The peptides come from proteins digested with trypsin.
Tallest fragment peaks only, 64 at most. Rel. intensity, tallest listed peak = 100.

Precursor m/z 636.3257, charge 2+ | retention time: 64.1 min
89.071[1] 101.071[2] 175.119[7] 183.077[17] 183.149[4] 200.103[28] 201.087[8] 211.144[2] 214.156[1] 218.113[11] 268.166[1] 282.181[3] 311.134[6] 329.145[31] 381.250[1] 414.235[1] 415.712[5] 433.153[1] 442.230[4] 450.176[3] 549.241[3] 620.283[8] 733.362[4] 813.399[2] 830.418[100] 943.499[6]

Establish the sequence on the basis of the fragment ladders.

Taking the precursor at m/z 636.3257 with its charge of 2+, we get a neutral mass of 1270.637 Da.

Reading the y ions from the C-terminus, with water plus a proton (19.018) as the start:
y1 175.119: +156.101 = R
y3 450.176: +275.057 = tentatively C(+57.02) + D, order unknown
y4 549.241: +99.065 = V
y5 620.283: +71.042 = A
y6 733.362: +113.079 = L/I
y7 830.418: +97.056 = P
y8 943.499: +113.081 = L/I
MH+ - last y ion: 328.15 = a gap, left open

Start at 1.007 (a proton) and follow the b series from the N-terminus:
b2 201.087: +200.080 = tentatively A + E, order unknown
b3 329.145: +128.058 = Q
b4 442.230: +113.085 = L/I

These singly charged ions give only part of the sequence: (200.080 Da)QLPLAV(275.057 Da)R. L is written for L/I.

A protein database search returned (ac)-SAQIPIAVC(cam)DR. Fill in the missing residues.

(ac)-SA weighs 200.080, for the gap of 200.080.
C(cam)D weighs 275.058, for the gap of 275.057.
Calculated mass 1270.634 Da; observed 1270.637 Da.

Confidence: 99%
Annotated peaks: 101.071 -> Q immonium, 175.119 -> y1, 183.077 -> b2-H2O, 183.149 -> int(IP-CO), 200.103 -> int(AQ), 201.087 -> b2, 211.144 -> int(IP), 282.181 -> int(PIA), 311.134 -> b3-H2O, 329.145 -> b3, 381.250 -> int(PIAV), 414.235 -> a4, 415.712 -> y7^2, 433.153 -> y3-NH3, 442.230 -> b4, 450.176 -> y3, 549.241 -> y4, 620.283 -> y5, 733.362 -> y6, 813.399 -> y7-NH3, 830.418 -> y7, 943.499 -> y8